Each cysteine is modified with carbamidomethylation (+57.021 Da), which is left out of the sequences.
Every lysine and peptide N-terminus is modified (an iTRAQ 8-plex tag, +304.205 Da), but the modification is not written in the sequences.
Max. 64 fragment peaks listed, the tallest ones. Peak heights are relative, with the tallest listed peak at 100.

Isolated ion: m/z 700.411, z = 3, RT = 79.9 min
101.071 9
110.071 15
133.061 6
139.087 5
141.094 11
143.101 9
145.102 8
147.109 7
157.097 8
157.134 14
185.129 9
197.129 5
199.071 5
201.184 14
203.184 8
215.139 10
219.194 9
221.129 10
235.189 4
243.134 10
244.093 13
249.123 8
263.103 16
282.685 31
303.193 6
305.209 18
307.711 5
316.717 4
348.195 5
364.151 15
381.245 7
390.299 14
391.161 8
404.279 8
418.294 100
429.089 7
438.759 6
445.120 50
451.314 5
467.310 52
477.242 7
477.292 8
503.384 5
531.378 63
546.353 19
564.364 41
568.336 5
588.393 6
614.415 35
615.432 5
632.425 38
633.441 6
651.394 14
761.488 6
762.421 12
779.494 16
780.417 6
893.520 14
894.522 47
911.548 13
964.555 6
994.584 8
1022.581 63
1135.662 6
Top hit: ILTFDQLALESP[Oxidation]K [strong]
Modifications: oxidation on P12
Elemental formula: C82[13C]14H159N21[15N]2O28
Calculated mass: 2098.2135 Da
Matched intensity: 68%
Cleavages seen: 11 of 12
Protein match: Large ribosomal subunit protein eL18 (Rpl18, P12001)
Protein positions: 120-132
Order not fixed by the main ion series: L9-E10
Peak assignments: 101.071 is imm(Q), 157.134 is int LA-CO, 185.129 is int LA, 197.129 is int LT-H2O, 215.139 is int LT, 221.129 is int TF-CO, 243.134 is int LE, 244.093 is int DQ, 249.123 is int TF, 263.103 is int FD, 282.685 is y2++, 305.209 is cleaved tag, 364.151 is int TFD, 390.299 is a1+, 391.161 is int FDQ, 418.294 is b1+, 451.314 is y1+, 503.384 is a2+, 531.378 is b2+, 546.353 is y2-H2O+, 564.364 is y2+, 614.415 is b3-H2O+, 632.425 is b3+, 651.394 is y3+, 761.488 is b4-H2O+, 762.421 is y4-H2O+, 779.494 is b4+, 893.520 is y5+, 894.522 is b5+, 964.555 is y6+, 994.584 is a6+, 1022.581 is b6+, 1135.662 is b7+

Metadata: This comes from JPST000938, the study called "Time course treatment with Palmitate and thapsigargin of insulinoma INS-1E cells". Species: Rattus rattus. Sample conditions: material: INS-1E insulinoma cells; strain: INS-1E. The digestion used trypsin. Fragmentation: HCD; instrument: LTQ Orbitrap Velos.